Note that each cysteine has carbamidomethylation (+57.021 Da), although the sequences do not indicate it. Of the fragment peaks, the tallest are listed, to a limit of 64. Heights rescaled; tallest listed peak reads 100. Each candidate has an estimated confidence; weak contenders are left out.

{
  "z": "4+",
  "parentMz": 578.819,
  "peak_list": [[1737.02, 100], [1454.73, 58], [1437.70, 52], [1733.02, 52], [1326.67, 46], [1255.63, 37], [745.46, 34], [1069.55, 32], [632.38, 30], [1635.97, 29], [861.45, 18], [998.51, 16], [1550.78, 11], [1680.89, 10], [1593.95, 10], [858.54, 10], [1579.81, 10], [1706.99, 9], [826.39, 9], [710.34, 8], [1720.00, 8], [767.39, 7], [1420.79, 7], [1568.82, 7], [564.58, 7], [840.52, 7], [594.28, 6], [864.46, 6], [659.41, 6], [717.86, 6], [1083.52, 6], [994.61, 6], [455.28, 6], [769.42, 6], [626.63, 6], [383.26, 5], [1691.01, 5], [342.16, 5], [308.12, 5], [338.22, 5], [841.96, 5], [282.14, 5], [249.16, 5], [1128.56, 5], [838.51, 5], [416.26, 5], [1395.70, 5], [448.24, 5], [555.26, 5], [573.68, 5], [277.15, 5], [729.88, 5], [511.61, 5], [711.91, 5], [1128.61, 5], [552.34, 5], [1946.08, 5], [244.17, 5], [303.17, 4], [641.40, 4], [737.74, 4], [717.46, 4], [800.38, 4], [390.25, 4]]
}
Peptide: NKILYLIQAWAHAFRNEPK
Estimated probability: 99%
Modifications: none; Formula: C109H166N30O26; Calculated mass: 2311.2590 Da; Share of listed intensity explained: 45%; From protein: Hepatocyte growth factor-regulated tyrosine kinase substrate (Hgs, Q99LI8); Position in protein: 106-124; Residues whose order the peaks leave open: N1-Y5, A13-E17, P18-K19
Fragment annotation:
244.17  y(2)
861.45  y(7)
998.51  y(8)
1069.55  y(9)
1255.63  y(10)
1326.67  y(11)
1454.73  y(12)
1680.89  y(14)
632.38  b(5)
745.46  b(6)
858.54  b(7)
1437.70  y(12)-NH3
1550.78  y(13)-NH3
338.22  b(3)-H2O
717.46  a(6)

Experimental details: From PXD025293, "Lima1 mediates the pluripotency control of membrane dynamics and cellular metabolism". Derived from Mus musculus. Sample details: treatment: proximity-dependent biotinylation of Lima1 interactors; extract: anti-biotin antibody enrichment of biotinylated peptides. Digested with trypsin. Spectrometer: timsTOF Pro. Charge deconvolution was applied to those fragments whose charge was readable.